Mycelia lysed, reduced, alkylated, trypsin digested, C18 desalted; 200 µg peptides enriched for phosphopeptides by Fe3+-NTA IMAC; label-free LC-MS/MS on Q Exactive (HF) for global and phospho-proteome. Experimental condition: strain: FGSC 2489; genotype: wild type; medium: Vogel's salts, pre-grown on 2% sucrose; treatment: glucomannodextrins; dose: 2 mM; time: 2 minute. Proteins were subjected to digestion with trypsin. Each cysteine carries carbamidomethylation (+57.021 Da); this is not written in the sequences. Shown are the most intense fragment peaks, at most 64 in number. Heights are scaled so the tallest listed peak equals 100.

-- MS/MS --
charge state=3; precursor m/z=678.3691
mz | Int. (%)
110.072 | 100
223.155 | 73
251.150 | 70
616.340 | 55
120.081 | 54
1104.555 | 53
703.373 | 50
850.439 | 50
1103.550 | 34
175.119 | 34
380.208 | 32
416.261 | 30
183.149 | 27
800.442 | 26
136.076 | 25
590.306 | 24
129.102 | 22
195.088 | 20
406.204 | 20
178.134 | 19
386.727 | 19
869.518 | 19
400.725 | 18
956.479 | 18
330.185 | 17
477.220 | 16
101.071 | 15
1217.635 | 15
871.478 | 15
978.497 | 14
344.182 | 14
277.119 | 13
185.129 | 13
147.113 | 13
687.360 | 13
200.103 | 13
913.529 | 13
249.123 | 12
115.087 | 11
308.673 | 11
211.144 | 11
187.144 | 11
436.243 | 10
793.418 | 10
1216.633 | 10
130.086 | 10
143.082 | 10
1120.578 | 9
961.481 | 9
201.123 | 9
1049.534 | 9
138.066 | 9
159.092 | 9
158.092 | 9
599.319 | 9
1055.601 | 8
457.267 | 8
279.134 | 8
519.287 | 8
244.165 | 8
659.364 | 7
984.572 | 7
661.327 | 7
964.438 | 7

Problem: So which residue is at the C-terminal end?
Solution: Arginine, R.

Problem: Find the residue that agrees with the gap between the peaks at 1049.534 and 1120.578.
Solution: A gap of 71.044 fits alanine (A), residue mass 71.037.

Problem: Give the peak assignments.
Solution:
175.12	y_1 +R
406.20	y_4 +SSG
519.29	y_5 +I
616.34	y_6 +P
308.67	y_6^2+
703.37	y_7 +S
850.44	y_8 +F
978.50	y_9 +Q
1049.53	y_10 +A
1120.58	y_11 +A
211.14	b_2 +IP
590.31	b_6
687.36	b_7 +P
344.18	b_7^2+
800.44	b_8 +I
400.73	b_8^2+
913.53	b_9 +L
457.27	b_9^2+
984.57	b_10 +A
1055.60	b_11 +A
158.09	y_1-17
599.32	y_6-17
961.48	y_9-17
1103.55	y_11-17
1216.63	y_12-17
183.15	a_2
659.36	a_7
115.09	internal AA-28
143.08	internal AA
185.13	internal LA
195.09	internal GH
200.10	internal AQ
201.12	internal IS
477.22	internal PGHGQ
101.07	imm(Q)
110.07	imm(H)
120.08	imm(F)
1217.64	y_12-17 isotope

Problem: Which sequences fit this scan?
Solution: {"IPGHGQPILAAQFSPISSGR": 0.99}